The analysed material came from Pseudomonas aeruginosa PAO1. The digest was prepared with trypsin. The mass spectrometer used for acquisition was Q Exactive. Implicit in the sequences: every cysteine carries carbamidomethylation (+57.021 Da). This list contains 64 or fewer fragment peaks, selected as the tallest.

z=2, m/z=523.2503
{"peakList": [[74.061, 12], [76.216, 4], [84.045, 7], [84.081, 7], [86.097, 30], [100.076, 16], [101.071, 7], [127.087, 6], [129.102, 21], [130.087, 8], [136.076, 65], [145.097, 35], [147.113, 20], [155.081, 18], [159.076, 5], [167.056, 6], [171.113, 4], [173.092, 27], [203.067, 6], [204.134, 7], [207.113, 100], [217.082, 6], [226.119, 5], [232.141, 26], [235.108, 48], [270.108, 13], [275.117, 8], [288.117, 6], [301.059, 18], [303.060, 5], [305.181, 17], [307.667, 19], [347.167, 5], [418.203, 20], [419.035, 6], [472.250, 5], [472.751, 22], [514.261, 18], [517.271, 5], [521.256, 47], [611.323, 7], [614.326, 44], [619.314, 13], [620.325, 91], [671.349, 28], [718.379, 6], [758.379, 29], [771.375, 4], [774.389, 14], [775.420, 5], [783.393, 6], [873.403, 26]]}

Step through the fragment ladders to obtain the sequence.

The precursor is at m/z 523.2503, its charge is 2+, and its neutral mass is 1044.486 Da.

y series read C-terminus first; origin at water plus a proton (19.018):
y2 232.141: +213.123 = a gap consistent with G + R, or N + V
y3 347.167: +115.026 = D
y4 418.203: +71.036 = A
y5 517.271: +99.068 = V
y6 614.326: +97.055 = P
y7 671.349: +57.023 = G
y8 758.379: +87.030 = S
y9 873.403: +115.024 = D
What is left from the last y ion to MH+: 172.09 = a gap consistent with A + T

b-ion series, N-terminus onward, starting at 1.007 (a proton):
b2 173.092: +172.085 = a gap consistent with A + T
b3 288.117: +115.025 = D

Reading, N- to C-terminus: [172.085 Da]DSGPVAD[213.123 Da] (unresolved stretches are given as masses).

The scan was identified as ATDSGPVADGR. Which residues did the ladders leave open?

172.085 = AT (calculated 172.085)
213.123 = GR (calculated 213.123)
The peptide's calculated mass is 1044.484 Da.

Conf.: 0.99
Assigned peaks: {"Imm-T": 74.061, "a2": 145.097, "b2-H2O": 155.081, "b2": 173.092, "y2": 232.141, "b3-H2O": 270.108, "b3": 288.117, "y6²⁺": 307.667, "y3": 347.167, "y4": 418.203, "y5": 517.271, "y6": 614.326, "y7": 671.349, "y8": 758.379, "y9": 873.403}